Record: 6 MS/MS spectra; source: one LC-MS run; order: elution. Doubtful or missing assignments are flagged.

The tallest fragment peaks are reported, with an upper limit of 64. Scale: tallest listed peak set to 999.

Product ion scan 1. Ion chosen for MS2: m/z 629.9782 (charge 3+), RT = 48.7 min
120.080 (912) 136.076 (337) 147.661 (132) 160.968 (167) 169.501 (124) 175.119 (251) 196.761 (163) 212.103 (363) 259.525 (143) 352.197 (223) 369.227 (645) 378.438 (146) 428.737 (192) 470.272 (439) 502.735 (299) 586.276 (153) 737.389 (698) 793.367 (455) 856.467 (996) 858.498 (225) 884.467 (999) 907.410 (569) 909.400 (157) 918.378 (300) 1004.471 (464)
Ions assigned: y1 = 175.119, y3 = 369.227, y4 = 470.272, y6 = 793.367, y7 = 907.410, y8 = 1004.471, y8 2+ = 502.735, b7 = 737.389, b8 = 884.467, y3-NH3 = 352.197, a8 = 856.467, internal PN = 212.103, F immonium = 120.080, Y immonium = 136.076
Proposed peptide: PLRPSEGFPNYC[Carbamidomethyl]TPPR, very likely
Formula: C84H126N24O24S | Calculated monoisotopic mass: 1886.9098 Da | Explained intensity: 80% | Bonds covered: 7 of 15 | Taxon: Homo sapiens | Residues the ladder does not order: P1-G7, Y11-C12

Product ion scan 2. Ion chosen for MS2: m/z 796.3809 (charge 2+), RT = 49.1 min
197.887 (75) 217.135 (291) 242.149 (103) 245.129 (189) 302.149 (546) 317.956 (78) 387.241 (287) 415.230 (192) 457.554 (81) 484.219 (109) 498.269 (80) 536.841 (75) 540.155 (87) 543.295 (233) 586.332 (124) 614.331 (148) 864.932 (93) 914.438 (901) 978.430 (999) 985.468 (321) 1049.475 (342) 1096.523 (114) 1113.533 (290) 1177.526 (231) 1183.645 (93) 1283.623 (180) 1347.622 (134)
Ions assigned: y9 = 978.430, y10 = 1049.475, y11 = 1177.526, y13 = 1347.622, b2 = 245.129, b3 = 302.149, b4 = 415.230, b5 = 543.295, b6 = 614.331, a2 = 217.135, a4 = 387.241, a6 = 586.332, internal IQ = 242.149
Proposed peptide: PFGIQAP[Oxidation]GGTSQMER, likely; PFGIQAPGGTSQM[Oxidation]ER, long shot
Taxon: Homo sapiens

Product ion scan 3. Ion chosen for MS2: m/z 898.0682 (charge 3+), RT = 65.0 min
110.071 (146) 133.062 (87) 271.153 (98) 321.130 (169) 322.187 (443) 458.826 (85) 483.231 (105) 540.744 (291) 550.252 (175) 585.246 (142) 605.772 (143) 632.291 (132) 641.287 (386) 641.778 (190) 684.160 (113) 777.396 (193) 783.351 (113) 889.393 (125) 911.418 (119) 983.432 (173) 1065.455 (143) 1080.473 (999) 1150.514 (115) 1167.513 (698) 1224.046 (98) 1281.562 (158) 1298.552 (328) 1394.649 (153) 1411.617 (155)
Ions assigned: y2 = 322.187, y8 = 983.432, y9 = 1080.473, y9 2+ = 540.744, y10 = 1167.513, y11 = 1298.552, y12 = 1411.617, b4 = 483.231, b8 = 783.351, b9 = 911.418, b13 2+ = 605.772, b14 = 1281.562, b14 2+ = 641.287, b15 = 1394.649, b12-NH3 = 1065.455, b14-H2O 2+ = 632.291, H immonium = 110.071
Proposed peptide: LMHTGAGDQGGGQALMSPGSC[Carbamidomethyl]LEDFR, very likely
Formula: C110H174N34O39S3 | Calculated monoisotopic mass: 2691.1840 Da | Explained intensity: 75% | Bonds covered: 10 of 25 | Taxon: Homo sapiens | Residues the ladder does not order: L1-T4, G5-D8, G10-Q13, G19-D24, F25-R26

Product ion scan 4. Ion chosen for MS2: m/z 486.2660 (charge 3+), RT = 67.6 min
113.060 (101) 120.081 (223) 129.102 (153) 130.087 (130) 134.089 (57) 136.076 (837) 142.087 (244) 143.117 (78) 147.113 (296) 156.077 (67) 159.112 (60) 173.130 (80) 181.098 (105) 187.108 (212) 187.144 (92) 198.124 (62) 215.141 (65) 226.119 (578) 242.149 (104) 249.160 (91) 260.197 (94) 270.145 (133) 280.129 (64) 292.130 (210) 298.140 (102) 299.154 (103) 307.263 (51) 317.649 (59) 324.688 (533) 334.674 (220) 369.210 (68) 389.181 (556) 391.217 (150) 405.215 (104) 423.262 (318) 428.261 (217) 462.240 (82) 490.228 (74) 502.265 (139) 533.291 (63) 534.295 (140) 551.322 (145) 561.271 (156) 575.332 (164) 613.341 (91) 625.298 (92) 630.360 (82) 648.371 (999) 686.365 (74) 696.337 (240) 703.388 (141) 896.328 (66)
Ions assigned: y1 = 147.113, y2 = 260.197, y3 = 423.262, y4 = 551.322, y5 = 648.371, y5 2+ = 324.688, b2 = 292.130, b4 = 625.298, b5 = 696.337, b6 2+ = 405.215, y1-H2O = 129.102, y1-NH3 = 130.087, y4-NH3 = 534.295, internal PQ-CO = 198.124, internal PQ = 226.119, internal PQY = 389.181, internal LPQY = 502.265, F immonium = 120.081, Y immonium = 136.076
Proposed peptide: YQK[Carboxymethyl]FALPQYLK, likely

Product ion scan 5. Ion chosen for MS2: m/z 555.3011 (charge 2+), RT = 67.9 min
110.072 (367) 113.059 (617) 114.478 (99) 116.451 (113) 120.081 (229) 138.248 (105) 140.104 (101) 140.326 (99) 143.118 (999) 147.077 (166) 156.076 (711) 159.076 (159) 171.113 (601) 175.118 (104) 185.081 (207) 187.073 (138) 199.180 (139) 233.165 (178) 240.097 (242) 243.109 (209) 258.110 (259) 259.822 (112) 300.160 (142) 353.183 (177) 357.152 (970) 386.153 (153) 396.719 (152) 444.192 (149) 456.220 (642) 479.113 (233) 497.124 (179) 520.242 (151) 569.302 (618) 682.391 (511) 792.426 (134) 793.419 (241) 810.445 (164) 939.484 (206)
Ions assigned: y1 = 156.076, y2 = 243.109, y4 = 357.152, y5 = 456.220, y6 = 569.302, y7 = 682.391, y8 = 810.445, y9 = 939.484, b2 = 171.113, b3 = 300.160, y8-H2O = 792.426, y8-NH3 = 793.419, y8-H2O 2+ = 396.719, a2 = 143.118, internal EQ-H2O = 240.097, internal EQ = 258.110, H immonium = 110.072
Proposed peptide: GLEQLLVGGSH, near certain
Formula: C48H80N14O16 | Calculated monoisotopic mass: 1108.5877 Da | Explained intensity: 67% | Bonds covered: 8 of 10 | Taxon: Homo sapiens | Residues the ladder does not order: G1-L2

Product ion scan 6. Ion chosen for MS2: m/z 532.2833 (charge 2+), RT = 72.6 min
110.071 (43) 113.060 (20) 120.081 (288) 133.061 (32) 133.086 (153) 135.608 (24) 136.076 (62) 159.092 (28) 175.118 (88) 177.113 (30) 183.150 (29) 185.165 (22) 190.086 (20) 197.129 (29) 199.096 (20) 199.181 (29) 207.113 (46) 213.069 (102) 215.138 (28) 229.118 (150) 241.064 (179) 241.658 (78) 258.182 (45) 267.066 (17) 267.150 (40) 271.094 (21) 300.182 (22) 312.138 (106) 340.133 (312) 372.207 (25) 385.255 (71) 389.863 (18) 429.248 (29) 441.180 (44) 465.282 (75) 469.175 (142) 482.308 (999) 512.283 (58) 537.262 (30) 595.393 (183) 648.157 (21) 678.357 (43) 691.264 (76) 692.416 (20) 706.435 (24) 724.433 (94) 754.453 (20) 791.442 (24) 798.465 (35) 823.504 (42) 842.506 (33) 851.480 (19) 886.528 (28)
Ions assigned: y1 = 175.118, y3 = 385.255, y4 = 482.308, y4 2+ = 241.658, y5 = 595.393, y6 = 724.433, y7 = 823.504, b2 = 241.064, b3 = 340.133, b4 = 469.175, y4-NH3 = 465.282, a2 = 213.069, a3 = 312.138, a4 = 441.180, internal PV = 197.129, internal VE = 229.118
Proposed peptide: C[Pyro-carbamidomethyl]PVEIPPIR, likely

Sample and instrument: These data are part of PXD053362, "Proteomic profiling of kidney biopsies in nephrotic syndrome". The sample originates from Homo sapiens. Conditions of this sample: material: laser-microdissected kidney biopsy tissue (FFPE); clinical group: idiopathic nephrotic syndrome. Digestion of the proteins employed trypsin. Setup: Orbitrap Exploris 480, HCD.